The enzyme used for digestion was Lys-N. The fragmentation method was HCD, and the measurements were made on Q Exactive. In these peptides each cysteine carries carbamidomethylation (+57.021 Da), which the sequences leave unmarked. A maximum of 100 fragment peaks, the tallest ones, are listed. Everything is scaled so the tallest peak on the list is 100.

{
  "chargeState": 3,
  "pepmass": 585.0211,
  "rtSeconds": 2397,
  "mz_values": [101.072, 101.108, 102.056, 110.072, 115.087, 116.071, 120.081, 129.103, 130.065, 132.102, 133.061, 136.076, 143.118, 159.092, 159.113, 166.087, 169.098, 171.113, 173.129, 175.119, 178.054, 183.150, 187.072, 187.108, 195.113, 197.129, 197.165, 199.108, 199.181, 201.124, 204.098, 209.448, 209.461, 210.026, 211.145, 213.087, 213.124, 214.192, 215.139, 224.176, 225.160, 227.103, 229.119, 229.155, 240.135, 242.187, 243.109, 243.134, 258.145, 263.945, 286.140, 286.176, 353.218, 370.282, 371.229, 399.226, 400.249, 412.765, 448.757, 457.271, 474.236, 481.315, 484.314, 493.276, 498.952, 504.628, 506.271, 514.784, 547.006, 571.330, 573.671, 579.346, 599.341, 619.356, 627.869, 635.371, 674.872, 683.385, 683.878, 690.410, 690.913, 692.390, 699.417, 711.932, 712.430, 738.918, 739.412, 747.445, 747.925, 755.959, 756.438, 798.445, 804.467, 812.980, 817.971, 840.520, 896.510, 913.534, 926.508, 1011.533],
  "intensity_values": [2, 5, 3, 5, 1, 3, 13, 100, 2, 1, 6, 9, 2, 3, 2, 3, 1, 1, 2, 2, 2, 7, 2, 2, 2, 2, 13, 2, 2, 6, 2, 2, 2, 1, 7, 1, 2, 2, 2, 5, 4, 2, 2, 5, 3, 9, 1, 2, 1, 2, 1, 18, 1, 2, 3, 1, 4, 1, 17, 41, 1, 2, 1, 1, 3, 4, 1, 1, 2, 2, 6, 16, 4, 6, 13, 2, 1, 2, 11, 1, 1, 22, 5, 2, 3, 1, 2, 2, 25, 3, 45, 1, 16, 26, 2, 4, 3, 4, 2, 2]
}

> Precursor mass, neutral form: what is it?
1752.041 Da, i.e. (m/z − 1.00728) × 3.

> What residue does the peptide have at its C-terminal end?
Asparagine [N].

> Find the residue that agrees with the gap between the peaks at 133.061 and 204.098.
Delta = 71.037; match: alanine (A) (residue mass 71.037).

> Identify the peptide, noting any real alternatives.
1) KLKELIDGLRNRLAN (confidence 0.99)

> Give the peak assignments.
756.438 is y13 2+, 457.271 is y8 2+, 812.980 is y14 2+, 747.925 is y13-NH3 2+, 692.390 is y12 2+, 448.757 is y8-NH3 2+, 804.467 is y14-NH3 2+, 579.346 is p-NH3 3+, 627.869 is y11 2+, 683.878 is y12-NH3 2+, 242.187 is b2, 133.061 is y1, 619.356 is y11-NH3 2+, 201.124 is internal ID-CO, 224.176 is b2-H2O, 101.108 is a1, 504.628 is y13 3+, 840.520 is b7, 225.160 is b2-NH3, 913.534 is y8, 240.135 is internal KE-H2O, 371.229 is internal LKE, 102.056 is imm(E), 896.510 is y8-NH3, 571.330 is y10 2+, 215.139 is internal EL-CO, 1011.533 is y9-NH3, 683.385 is y12-H2O 2+, 243.134 is internal EL, 143.118 is internal GL-CO, 214.192 is a2, 370.282 is b3, 204.098 is y2, 481.315 is b4-H2O, 187.072 is y2-NH3, 229.119 is internal ID, 286.140 is internal IDG, 171.113 is internal GL, 514.784 is y9 2+, 484.314 is internal LKEL, 353.218 is internal LKE-H2O, 506.271 is y9-NH3 2+, 399.226 is internal LIDG, 258.145 is internal KE